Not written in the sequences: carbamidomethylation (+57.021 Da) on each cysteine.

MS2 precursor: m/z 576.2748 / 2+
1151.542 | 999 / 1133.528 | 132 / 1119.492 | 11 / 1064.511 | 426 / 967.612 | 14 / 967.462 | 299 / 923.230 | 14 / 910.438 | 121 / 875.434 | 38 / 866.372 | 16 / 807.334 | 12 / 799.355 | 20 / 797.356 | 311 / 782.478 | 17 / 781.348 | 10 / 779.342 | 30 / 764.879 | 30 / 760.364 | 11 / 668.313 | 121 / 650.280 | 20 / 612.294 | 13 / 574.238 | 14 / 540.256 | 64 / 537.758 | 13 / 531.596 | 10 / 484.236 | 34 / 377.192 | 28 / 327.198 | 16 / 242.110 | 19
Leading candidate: SPGLEQYAMR - very strong, 99%
Modified residues: none
Formula: C49H78N14O16S
Intensity explained: 86%
Species: Periconia digitata
Precursor neutral mass: 1150.535 Da
Fragment assignments:
ion	m/z
p	1151.54
y9	1064.51
y6	797.36
y8	967.46
y5	668.31
y7	910.44
y4	540.26
b5	484.24
y6-H2O	779.34
y3	377.19
b3	242.11
b6	612.29

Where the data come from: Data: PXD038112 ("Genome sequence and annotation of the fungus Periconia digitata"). The sample under study is from Periconia digitata. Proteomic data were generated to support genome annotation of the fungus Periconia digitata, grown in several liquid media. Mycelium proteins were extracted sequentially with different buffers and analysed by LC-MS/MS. Sample details: strain: Y3 (CNCM I-4278); material: mycelium. The protease here was trypsin. Run on timsTOF Pro.